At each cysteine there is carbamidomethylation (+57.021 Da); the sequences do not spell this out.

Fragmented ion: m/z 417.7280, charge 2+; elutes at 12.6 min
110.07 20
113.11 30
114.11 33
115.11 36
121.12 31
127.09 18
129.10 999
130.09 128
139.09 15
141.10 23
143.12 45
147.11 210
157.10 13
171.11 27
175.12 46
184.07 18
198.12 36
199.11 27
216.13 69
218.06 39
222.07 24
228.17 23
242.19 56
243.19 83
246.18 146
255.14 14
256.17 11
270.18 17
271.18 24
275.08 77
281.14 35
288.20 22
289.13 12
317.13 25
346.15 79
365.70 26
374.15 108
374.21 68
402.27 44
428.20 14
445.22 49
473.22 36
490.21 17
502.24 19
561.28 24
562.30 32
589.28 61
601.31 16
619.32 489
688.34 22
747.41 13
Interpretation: SKGCGVVK (prob. 0.99)
Mods: only the fixed ones | Molecular formula: C34H63N11O11S | Precursor error: -1.8 ppm | Explained intensity: 77% | Bond coverage: 7 of 7 | Protein: Heterogeneous nuclear ribonucleoprotein M (HNRNPM, P52272) | Residues whose order the peaks leave open: none
Peaks accounted for:
ion	m/z
y1-18	129.10
y1-17	130.09
y1	147.11
b2-18	198.12
b2-17	199.11
b2	216.13
y2-18	228.17
y2	246.18
b3-18	255.14
int. GVV	256.17
int. GCG	275.08
int. CGV	317.13
int. KGC	346.15
y7-17^2	365.70
int. GCGV	374.15
y7^2	374.21
y4	402.27
b5	490.21
a6	561.28
y5	562.30
b6	589.28
y6	619.32
y7	747.41

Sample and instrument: This one is from Homo sapiens. Cleavage enzyme: trypsin. Fragmentation by HCD.